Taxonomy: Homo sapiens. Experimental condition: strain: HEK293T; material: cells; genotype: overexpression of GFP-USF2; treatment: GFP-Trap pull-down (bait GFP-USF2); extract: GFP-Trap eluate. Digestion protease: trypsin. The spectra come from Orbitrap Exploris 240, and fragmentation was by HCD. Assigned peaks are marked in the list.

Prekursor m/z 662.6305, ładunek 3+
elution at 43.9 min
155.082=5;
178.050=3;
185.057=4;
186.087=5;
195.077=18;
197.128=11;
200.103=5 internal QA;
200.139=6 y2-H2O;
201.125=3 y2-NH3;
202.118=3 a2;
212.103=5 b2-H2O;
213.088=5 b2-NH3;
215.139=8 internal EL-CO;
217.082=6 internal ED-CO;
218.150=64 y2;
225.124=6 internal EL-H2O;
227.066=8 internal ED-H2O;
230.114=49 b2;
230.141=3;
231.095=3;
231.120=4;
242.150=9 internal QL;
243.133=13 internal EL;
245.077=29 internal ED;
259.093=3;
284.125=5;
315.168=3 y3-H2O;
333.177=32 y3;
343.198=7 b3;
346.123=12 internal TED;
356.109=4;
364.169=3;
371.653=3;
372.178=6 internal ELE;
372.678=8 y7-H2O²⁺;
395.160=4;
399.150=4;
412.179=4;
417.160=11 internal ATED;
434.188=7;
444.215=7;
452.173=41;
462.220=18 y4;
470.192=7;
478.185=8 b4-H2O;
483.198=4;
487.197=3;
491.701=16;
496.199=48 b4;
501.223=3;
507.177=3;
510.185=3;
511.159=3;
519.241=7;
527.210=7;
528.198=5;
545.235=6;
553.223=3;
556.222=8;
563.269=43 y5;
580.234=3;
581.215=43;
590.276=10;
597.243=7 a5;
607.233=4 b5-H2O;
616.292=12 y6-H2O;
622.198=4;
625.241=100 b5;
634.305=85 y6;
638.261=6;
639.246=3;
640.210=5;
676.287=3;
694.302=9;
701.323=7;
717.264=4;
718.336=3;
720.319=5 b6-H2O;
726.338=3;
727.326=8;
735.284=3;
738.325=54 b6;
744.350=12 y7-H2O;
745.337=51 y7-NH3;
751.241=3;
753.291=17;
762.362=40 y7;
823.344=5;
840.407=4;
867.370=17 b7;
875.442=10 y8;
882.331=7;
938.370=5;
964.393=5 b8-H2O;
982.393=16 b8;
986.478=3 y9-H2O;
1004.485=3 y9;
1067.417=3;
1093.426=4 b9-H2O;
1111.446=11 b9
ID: TQLEELEDELQATEDAK + an aluminium ion in place of three protons (+23.958 Da) (site open) (0.90)
Precursor neutral mass: 1984.870 Da